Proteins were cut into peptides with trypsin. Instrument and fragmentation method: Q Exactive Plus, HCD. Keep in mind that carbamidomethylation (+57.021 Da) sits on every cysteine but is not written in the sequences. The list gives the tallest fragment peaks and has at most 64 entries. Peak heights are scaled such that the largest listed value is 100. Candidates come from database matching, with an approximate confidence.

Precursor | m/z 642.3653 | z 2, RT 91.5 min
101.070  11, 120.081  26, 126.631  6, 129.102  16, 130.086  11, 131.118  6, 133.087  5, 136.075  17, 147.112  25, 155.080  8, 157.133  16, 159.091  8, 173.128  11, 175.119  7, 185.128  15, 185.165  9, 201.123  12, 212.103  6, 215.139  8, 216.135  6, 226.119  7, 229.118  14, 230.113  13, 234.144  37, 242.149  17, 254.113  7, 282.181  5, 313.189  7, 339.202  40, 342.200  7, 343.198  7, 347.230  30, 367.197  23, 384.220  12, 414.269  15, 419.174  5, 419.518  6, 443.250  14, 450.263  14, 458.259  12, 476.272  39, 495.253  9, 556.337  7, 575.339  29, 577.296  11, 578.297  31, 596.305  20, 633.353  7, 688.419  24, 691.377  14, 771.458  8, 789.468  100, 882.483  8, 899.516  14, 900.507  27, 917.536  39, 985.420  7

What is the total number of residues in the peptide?
It has 12 residues.

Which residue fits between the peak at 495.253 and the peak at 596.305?
The separation is 101.052, consistent with threonine (T) at residue mass 101.048.

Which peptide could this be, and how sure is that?
- (-17.03)-QAALQTLVEISK, 0.99

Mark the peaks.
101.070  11 imm(Q), 120.081  26 unassigned, 126.631  6 unassigned, 129.102  16 y1-H2O+, 130.086  11 y1-NH3+, 131.118  6 unassigned, 133.087  5 unassigned, 136.075  17 unassigned, 147.112  25 y1+, 155.080  8 a2+, 157.133  16 internal AL-CO, 159.091  8 unassigned, 173.128  11 internal IS-CO, 175.119  7 unassigned, 185.128  15 internal AL, 185.165  9 unassigned, 201.123  12 internal IS, 212.103  6 internal QT-H2O, 215.139  8 internal TL, 216.135  6 y2-H2O+, 226.119  7 a3+, 229.118  14 internal VE, 230.113  13 internal QT, 234.144  37 y2+, 242.149  17 internal LQ, 254.113  7 b3+, 282.181  5 unassigned, 313.189  7 internal ALQ, 339.202  40 a4+, 342.200  7 internal LVE, 343.198  7 internal LQT, 347.230  30 y3+, 367.197  23 b4+, 384.220  12 internal AALQ, 414.269  15 unassigned, 419.174  5 unassigned, 419.518  6 unassigned, 443.250  14 internal TLVE, 450.263  14 y8-H2O++, 458.259  12 y4-H2O+, 476.272  39 y4+, 495.253  9 b5+, 556.337  7 unassigned, 575.339  29 y5+, 577.296  11 unassigned, 578.297  31 b6-H2O+, 596.305  20 b6+, 633.353  7 p-H2O++, 688.419  24 y6+, 691.377  14 b7-H2O+, 771.458  8 y7-H2O+, 789.468  100 y7+, 882.483  8 unassigned, 899.516  14 y8-H2O+, 900.507  27 y8-NH3+, 917.536  39 y8+, 985.420  7 unassigned